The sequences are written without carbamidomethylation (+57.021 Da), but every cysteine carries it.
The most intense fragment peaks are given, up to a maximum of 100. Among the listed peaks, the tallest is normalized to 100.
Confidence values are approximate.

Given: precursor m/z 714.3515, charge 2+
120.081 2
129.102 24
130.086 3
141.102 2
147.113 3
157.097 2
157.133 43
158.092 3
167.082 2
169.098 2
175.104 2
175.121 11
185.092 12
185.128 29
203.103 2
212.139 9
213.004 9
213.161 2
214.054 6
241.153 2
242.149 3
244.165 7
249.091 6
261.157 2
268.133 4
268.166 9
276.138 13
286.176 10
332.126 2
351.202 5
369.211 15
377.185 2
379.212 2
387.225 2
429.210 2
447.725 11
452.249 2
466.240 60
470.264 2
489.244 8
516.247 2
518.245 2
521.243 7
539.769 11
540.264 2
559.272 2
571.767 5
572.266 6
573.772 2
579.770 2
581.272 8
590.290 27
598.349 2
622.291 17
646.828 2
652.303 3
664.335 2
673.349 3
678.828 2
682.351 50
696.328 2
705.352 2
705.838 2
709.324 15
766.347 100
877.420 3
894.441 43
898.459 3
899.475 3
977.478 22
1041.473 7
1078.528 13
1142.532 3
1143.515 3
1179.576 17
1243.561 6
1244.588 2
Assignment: AITTM[+15.9949]KGGADSGFR
Confidence: 99%
Runners-up: -
Chemical formula: C59H98N18O21S; Calculated monoisotopic mass: 1426.6875 Da; Precursor error: +0.7 ppm; Backbone bonds with an ion: 12 of 13; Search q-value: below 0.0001; Order not shown by the fragments: G12-F13
Assigned peaks: 175.12 [y1] | 379.21 [y3] | 466.24 [y4] | 581.27 [y5] | 652.30 [y6] | 709.32 [y7] | 766.35 [y8] | 894.44 [y9] | 447.73 [y9++] | 1041.47 [y10] | 521.24 [y10++] | 1142.53 [y11] | 571.77 [y11++] | 1243.56 [y12] | 622.29 [y12++] | 678.83 [y13++] | 185.13 [b2] | 286.18 [b3] | 387.23 [b4] | 158.09 [y1-NH3] | 877.42 [y9-NH3] | 977.48 [y10-CH4SO] | 489.24 [y10-CH4SO++] | 1078.53 [y11-CH4SO] | 539.77 [y11-CH4SO++] | 1179.58 [y12-CH4SO] | 590.29 [y12-CH4SO++] | 646.83 [y13-CH4SO++] | 268.17 [b3-H2O] | 369.21 [b4-H2O] | 470.26 [b5-CH4SO] | 516.25 [b5-H2O] | 898.46 [b10-CH4SO] | 157.13 [a2] | 682.35 [parent-CH4SO++] | 705.35 [parent-H2O++] | 705.84 [parent-NH3++] | 185.09 [internal TT-H2O] | 203.10 [internal TT] | 249.09 [internal TM[+15.9949]] | 276.14 [internal M[+15.9949]K] | 377.19 [internal TM[+15.9949]K] | 120.08 [imm. F] | 572.27 [y11++ M+1]

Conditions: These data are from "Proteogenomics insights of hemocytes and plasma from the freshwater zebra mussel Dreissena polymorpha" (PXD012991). The origin of the sample is Dreissena polymorpha. Proteolysis: trypsin. Instrument of acquisition: Q Exactive.